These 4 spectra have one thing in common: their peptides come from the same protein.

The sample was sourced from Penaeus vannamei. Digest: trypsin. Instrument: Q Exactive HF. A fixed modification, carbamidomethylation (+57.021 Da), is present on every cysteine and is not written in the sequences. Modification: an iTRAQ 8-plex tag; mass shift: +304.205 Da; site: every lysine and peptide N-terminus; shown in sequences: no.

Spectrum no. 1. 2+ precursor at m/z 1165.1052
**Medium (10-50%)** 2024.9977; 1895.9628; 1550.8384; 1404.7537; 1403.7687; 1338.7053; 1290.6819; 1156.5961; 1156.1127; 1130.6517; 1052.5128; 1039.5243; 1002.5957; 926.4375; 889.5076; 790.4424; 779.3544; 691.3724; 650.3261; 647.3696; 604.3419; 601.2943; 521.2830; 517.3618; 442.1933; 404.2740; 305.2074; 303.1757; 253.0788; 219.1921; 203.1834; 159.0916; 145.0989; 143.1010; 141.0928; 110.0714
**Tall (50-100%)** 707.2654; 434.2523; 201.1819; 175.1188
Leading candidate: ESEEFLCQLVVSGTVTAR, confident
Peak assignments:
175.12,y1
434.25,b1
521.28,b2
604.34,y6
650.33,b3
691.37,y7
790.44,y8
889.51,y9
926.44,b5
1002.60,y10
1039.52,b6
1130.65,y11
1156.11,parent-H2O++
1156.60,parent-NH3++
1290.68,y12
1403.77,y13
1550.84,y14
1895.96,y17

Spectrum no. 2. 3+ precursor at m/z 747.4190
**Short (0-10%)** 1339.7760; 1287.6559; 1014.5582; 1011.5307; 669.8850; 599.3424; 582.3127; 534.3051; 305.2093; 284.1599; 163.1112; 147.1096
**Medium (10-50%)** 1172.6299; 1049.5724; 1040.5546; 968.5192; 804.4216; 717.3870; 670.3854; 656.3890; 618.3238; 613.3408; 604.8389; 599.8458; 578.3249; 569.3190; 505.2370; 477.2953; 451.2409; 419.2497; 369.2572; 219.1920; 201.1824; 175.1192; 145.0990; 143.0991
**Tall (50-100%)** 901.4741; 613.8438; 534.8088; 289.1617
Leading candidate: KTDDSALPSVITDGGR, confident
Peak assignments:
175.12,y1
284.16,int. PSV
289.16,y3
369.26,b1++
451.24,y9++
477.30,b3++
505.24,y5
534.31,y11-H2O++
534.81,b4++
569.32,b5-H2O++
578.32,b5++
604.84,b6-H2O++
613.84,b6++
618.32,y6
670.39,b7++
717.39,y7
804.42,y8
901.47,y9
1014.56,y10
1172.63,y12
1287.66,y13
1339.78,b7

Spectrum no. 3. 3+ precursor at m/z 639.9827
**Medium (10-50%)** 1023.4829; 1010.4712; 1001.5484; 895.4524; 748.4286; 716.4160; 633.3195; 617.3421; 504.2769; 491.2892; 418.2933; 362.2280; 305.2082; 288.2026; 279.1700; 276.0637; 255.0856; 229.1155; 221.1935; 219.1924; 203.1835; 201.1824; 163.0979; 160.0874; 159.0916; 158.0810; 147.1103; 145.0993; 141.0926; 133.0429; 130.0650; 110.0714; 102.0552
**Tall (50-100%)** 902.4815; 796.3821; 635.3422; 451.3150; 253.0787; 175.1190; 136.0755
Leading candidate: WSGLCDVYESELR, confident
Peak assignments:
102.06,imm. E
133.04,imm. C(cam)
136.08,imm. Y
159.09,imm. W
175.12,y1
276.06,int. CD
288.20,y2
491.29,b1
504.28,y4
633.32,y5
635.34,b3
748.43,b4
796.38,y6
895.45,y7
1010.47,y8
1023.48,b6

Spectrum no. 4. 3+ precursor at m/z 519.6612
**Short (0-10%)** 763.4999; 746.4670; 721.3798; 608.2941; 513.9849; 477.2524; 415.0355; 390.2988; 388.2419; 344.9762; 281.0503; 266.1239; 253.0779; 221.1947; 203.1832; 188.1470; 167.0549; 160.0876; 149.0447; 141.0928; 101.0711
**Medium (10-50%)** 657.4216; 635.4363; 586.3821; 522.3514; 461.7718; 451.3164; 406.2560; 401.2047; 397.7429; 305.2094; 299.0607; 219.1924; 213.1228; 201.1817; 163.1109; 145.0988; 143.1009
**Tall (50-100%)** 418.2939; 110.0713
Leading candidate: IPAAHQLAK, confident
Peak assignments:
101.07,imm. Q
110.07,imm. H
266.12,int. HQ
305.21,intact tag
390.30,a1
397.74,b5++
418.29,b1
451.32,y1
461.77,b6++
513.98,parent-NH3+++
522.35,y2
586.38,b3
635.44,y3
657.42,b4
746.47,y4-NH3
763.50,y4

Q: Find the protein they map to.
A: 26S proteasome non-ATPase regulatory subunit 12 (C7M84_022494, A0A3R7PVZ7).

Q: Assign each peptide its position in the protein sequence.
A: KTDDSALPSVITDGGR (62-77), IPAAHQLAK (93-101), WSGLCDVYESELR (382-394), ESEEFLCQLVVSGTVTAR (448-465).

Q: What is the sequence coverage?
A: The coverage comes to 56 of 521 residues, or 11%.